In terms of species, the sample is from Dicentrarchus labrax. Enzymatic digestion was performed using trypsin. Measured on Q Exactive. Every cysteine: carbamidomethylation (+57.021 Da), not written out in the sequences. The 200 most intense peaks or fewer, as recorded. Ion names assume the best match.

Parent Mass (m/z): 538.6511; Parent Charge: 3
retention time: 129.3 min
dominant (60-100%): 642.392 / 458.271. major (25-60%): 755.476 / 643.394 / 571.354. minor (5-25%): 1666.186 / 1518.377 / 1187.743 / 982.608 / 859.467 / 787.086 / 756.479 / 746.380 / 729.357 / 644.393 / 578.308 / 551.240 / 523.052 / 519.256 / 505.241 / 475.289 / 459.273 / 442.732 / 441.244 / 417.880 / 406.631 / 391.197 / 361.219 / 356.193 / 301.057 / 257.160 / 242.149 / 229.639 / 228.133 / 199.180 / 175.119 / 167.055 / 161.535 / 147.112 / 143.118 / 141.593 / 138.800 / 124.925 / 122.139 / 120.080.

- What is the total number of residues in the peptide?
  The peptide has 14 residues.

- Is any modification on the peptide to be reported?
  Nope.

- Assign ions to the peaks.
  175.119 y1 +R, 361.219 y3 +SV, 458.271 y4 +P, 229.639 y4^2, 571.354 y5 +L, 642.392 y6 +A, 755.476 y7 +L, 982.608 y9 +NI, 242.149 b2 +LQ, 356.193 b3 +N, 519.256 b4 +Y, 746.380 b6 +IN, 859.467 b7 +I, 257.160 y2-NH3, 441.244 y4-NH3, 729.357 b6-NH3, 228.133 int IN, 391.197 int NYI, 505.241 int NYIN, 459.273 y4 iso1, 643.394 y6 iso1, 644.393 y6 iso2, 756.479 y7 iso1

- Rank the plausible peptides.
  LQNYINILALPSVR
Probability: 99%

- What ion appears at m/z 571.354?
  The peak at m/z 571.354 is the ion y5, which here means the last 5 residues (LPSVR), charge 1+.